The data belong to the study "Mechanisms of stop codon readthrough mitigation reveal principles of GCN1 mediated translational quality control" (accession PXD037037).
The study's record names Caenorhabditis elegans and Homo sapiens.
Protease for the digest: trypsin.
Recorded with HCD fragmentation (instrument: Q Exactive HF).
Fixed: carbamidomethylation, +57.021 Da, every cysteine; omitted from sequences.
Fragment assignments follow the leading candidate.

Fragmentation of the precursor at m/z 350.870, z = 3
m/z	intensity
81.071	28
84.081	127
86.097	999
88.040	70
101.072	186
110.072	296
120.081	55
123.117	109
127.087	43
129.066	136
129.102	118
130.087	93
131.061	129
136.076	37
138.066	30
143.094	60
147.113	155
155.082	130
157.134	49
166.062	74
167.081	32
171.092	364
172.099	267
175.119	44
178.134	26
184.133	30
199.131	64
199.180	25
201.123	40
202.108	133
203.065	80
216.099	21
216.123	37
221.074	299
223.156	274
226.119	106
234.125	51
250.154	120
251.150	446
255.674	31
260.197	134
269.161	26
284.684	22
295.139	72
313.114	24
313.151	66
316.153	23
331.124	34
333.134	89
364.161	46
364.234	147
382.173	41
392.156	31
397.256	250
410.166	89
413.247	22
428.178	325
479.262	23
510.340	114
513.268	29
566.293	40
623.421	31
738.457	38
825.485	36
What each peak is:
147.113	y1
260.197	y2
397.256	y3
199.131	y3 2+
510.340	y4
255.674	y4 2+
623.421	y5
738.457	y6
825.485	y7
413.247	y7 2+
155.082	b2
226.119	b3
313.151	b4
428.178	b5
129.102	y1-H2O
130.087	y1-NH3
295.139	b4-H2O
410.166	b5-H2O
127.087	a2
101.072	int. GA-CO
129.066	int. GA
203.065	int. SD
216.099	int. GAS
223.156	int. IH-CO
251.150	int. IH
316.153	int. SDI
331.124	int. GASD
364.234	int. IIH
479.262	int. DIIH
84.081	K-NH3 immonium
86.097	L/I immonium
88.040	D immonium
110.072	H immonium
Possible peptides:
1) PGASDIIHIK: 99%
Mods: none
Calculated monoisotopic mass: 1049.5869 Da
Bond coverage: 8 of 9
Protein's organism: Caenorhabditis elegans
Observed mass: 1049.588 Da
Order not fixed by the main ion series: P1-G2